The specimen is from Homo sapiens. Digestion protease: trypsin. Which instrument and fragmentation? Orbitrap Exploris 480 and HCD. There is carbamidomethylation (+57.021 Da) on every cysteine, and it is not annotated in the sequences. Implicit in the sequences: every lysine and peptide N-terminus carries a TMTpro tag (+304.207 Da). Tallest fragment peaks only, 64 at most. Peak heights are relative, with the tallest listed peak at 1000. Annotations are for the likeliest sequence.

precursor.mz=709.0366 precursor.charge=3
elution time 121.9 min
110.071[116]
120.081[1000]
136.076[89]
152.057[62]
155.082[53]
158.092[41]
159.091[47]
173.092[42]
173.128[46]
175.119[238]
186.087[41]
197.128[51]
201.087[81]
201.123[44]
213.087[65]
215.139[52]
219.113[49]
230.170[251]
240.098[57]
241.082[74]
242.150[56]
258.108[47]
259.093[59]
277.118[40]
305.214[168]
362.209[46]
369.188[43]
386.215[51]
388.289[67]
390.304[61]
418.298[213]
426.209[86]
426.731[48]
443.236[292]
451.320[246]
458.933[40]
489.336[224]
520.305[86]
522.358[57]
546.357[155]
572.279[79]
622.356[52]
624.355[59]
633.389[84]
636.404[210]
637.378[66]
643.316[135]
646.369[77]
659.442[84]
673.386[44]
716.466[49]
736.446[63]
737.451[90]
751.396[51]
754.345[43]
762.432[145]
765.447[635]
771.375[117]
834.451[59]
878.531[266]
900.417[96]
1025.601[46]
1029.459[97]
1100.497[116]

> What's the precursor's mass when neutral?
The value is 2124.088 Da, the product of (m/z − 1.00728) and 3.

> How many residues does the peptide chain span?
It has 16 residues.

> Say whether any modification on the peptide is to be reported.
No modification to report.

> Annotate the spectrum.
175.119 y1 +R; 386.215 y3 +PN; 443.236 y4 +G; 572.279 y5 +E; 643.316 y6 +A; 771.375 y7 +Q; 900.417 y8 +E; 1029.459 y9 +E; 1100.497 y10 +A; 418.298 b1 +L; 489.336 b2 +A; 636.404 b3 +F; 765.447 b4 +E; 878.531 b5 +L; 1025.601 b6 +F; 158.092 y1-NH3; 369.188 y3-NH3; 426.209 y4-NH3; 754.345 y7-NH3; 390.304 a1; 737.451 a4; 155.082 internal-GP; 173.092 internal-AE-CO; 201.087 internal-AE; 219.113 internal-AF; 240.098 internal-EQ-H2O; 241.082 internal-EE-H2O; 258.108 internal-EQ; 259.093 internal-EE; 277.118 internal-FE; 120.081 F immonium; 305.214 intact tag

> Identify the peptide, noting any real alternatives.
1. LAFELFAEEQAEGPNR (confident, 99%)

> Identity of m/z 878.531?
For m/z 878.531, the assignment is b5: the first 5 residues (LAFEL), charge 1+.

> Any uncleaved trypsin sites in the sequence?
Count: 0.